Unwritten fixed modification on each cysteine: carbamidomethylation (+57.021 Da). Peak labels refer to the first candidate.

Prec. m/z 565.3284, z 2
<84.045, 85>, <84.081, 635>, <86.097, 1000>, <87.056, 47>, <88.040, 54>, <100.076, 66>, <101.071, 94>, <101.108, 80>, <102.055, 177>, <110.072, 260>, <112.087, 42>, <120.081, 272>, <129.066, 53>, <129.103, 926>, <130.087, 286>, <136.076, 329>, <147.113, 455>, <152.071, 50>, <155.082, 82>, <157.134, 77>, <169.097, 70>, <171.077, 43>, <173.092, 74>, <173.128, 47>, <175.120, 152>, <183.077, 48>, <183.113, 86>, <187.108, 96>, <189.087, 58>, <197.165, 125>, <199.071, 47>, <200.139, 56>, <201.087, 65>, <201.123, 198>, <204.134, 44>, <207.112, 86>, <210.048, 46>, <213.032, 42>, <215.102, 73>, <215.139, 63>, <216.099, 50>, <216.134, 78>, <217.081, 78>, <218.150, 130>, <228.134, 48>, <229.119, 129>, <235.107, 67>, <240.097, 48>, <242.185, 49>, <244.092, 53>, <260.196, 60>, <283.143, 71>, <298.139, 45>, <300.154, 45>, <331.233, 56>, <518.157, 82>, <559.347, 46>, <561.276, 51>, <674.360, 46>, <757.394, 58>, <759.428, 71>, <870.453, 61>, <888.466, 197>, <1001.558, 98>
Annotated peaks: imm L/I 86.097 | y1-H2O+ 129.103 | imm K-NH3 84.081 | y1+ 147.113 | y1-NH3+ 130.087 | y8+ 888.466 | imm E 102.055 | y9+ 1001.558 | imm E-H2O 84.045 | a1+ 101.108 | y7+ 759.428 | b8+ 870.453 | y2+ 260.196 | y3+ 331.233 | b2+ 242.185 | y5+ 559.347 | int(AEV) 300.154
Best match: KIEAEVEALK
Conf.: 99%
Other contenders: -
Modified residues: none
Elemental formula: C50H88N12O17
Monoisotopic mass: 1128.6390 Da
Precursor mass error: +2.8 ppm
Explained intensity: 52%
Cleavages seen: 7 of 9
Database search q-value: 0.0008
Observed mass: 1128.642 Da
Stretches of unproven order: A4-E5, V6-E7

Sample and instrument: Species in the dataset: Caenorhabditis elegans and Homo sapiens. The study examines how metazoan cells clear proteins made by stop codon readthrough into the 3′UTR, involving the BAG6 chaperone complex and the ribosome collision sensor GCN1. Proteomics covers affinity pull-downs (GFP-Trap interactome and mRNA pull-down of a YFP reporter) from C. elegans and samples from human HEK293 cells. Digestion protease: trypsin. Note that the data were acquired on Q Exactive HF with HCD fragmentation.